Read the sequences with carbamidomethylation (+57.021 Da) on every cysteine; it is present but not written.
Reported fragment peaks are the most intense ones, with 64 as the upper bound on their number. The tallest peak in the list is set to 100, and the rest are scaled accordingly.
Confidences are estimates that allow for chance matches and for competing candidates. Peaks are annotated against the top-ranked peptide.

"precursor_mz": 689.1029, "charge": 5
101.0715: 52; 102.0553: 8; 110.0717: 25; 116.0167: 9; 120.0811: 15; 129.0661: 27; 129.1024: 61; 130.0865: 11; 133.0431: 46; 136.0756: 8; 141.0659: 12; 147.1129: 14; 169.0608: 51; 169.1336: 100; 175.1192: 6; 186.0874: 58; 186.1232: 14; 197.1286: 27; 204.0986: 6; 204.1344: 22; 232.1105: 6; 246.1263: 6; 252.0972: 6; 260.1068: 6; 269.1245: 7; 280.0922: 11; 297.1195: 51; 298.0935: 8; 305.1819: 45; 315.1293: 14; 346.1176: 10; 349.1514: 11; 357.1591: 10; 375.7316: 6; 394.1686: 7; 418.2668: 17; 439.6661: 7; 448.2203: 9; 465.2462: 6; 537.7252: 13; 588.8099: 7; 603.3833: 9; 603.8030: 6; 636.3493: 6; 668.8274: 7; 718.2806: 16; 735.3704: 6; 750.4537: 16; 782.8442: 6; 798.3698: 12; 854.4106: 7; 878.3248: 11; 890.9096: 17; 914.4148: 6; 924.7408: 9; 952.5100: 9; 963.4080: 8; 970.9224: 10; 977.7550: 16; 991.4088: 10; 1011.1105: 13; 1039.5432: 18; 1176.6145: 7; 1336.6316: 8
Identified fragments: {"147.1129": "y1 +K", "204.1344": "y2 +G", "305.1819": "y3 +T", "418.2668": "y4 +I", "603.3833": "y6 +GK", "750.4537": "y7 +F", "375.7316": "y7 2+", "952.5100": "y9 +SD", "1039.5432": "y10 +S", "588.8099": "y11 2+ +H", "1336.6316": "y12 +C", "798.3698": "y14 2+ +CV", "890.9096": "y16 2+ +GQ", "970.9224": "y17 2+ +C", "977.7550": "y25 3+", "315.1293": "b3 +EGQ", "129.1024": "y1-H2O", "130.0865": "y1-NH3", "186.1232": "y2-H2O", "169.0608": "b2-H2O", "297.1195": "b3-H2O", "394.1686": "b4-H2O", "102.0553": "a1", "346.1176": "int. CGQ", "357.1591": "int. PVC", "448.2203": "int. DFGK", "101.0715": "immonium Q", "110.0717": "immonium H", "120.0811": "immonium F", "133.0431": "immonium C(cam)"}
Best match: EGQPVCSQRGECLCGQCVCHSSDFGKITGK, 99%
Error: -0.2 ppm
Backbone bonds with an ion: 15 of 29
Source protein: Integrin beta-3 (ITGB3, P05106)
Position in protein: 516-545
Organism: Homo sapiens

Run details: The sample originates from Homo sapiens. Conditions of this sample: material: peripheral blood mononuclear cells; treatment: inflammatory stimulation; extract: cytoplasmic protein fraction; method: Q Exactive, shotgun LC-MS/MS. Digestion was done with trypsin. The method of fragmentation was HCD.